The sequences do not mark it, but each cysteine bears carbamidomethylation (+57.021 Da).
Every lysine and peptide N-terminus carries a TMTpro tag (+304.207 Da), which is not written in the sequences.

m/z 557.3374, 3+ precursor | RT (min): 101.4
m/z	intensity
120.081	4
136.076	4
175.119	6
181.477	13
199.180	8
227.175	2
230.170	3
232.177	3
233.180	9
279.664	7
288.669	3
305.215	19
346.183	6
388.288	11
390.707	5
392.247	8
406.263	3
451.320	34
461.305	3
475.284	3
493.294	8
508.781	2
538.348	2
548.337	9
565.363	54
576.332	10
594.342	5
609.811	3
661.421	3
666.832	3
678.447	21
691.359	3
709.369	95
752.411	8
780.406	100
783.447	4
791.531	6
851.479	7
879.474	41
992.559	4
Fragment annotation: y1 (451.320), y2 (565.363), y3 (678.447), y4 (791.531), b1 (392.247), b2 (493.294), b3 (594.342), b4 (709.369), b5 (780.406), b6 (879.474), b7 (992.559), y2-NH3 (548.337), y3-NH3 (661.421), b2-H2O (475.284), b3-H2O (576.332), b4-H2O (691.359), a5 (752.411), a6 (851.479), internal LL-CO (199.180), internal LL (227.175), cleaved tag (305.215)
Top candidate: STTDAVLLNK, high, 99%
PTMs: only the fixed ones
Chemical formula: C61[13C]14H130N14[15N]4O23
Matched intensity: 83%
Backbone bonds with an ion: 9 of 9

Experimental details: The study covers Homo sapiens and Mus musculus. Sample details: run type: fraction series; material: hippocampus; tmt channels: wild type and Crbn knockout mice (4 each); fraction: 10. Enzyme used for proteolysis: trypsin. The spectra come from Orbitrap Eclipse, and fragmentation was by HCD.